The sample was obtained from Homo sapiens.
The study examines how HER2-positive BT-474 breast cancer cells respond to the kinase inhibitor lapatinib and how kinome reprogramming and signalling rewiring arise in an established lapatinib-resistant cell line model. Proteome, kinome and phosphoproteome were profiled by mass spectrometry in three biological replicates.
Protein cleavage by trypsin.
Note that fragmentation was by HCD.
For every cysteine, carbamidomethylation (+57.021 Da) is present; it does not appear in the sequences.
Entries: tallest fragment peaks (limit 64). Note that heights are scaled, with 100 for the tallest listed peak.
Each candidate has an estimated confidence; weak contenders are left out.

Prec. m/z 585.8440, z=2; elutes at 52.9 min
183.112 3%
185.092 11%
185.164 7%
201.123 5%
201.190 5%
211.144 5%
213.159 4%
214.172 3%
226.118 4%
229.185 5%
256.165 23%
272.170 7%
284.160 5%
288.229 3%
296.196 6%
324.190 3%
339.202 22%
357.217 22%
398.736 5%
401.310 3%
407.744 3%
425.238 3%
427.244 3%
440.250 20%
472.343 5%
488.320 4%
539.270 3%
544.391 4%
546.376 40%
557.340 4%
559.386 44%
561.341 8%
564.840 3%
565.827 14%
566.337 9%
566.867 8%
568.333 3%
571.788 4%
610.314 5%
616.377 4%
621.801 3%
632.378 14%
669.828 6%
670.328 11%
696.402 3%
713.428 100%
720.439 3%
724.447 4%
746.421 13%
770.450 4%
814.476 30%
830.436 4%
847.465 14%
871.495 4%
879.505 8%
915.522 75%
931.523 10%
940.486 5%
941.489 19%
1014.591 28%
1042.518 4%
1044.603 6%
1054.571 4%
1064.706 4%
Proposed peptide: [Carbamyl]-IVTTPQTVLR (99%)
PTMs: carbamylation on the N-terminus
Formula: C51H91N15O16
Protein: Large ribosomal subunit protein bL21m (MRPL21, Q7Z2W9)
Taxon: Homo sapiens
Neutral mass: 1169.673 Da
What each peak is: y6 at 713.428, y8 at 915.522, y7 at 814.476, y9 at 1014.591, b2 at 256.165, b3-H2O at 339.202, b3 at 357.217, b4-H2O at 440.250, int VL-CO at 185.164, y7-H2O++ at 398.736, int VT at 201.123, int PQ at 226.118, int VL at 213.159, y5 at 616.377, y4 at 488.320, int VT-H2O at 183.112, y7++ at 407.744, y6-NH3 at 696.402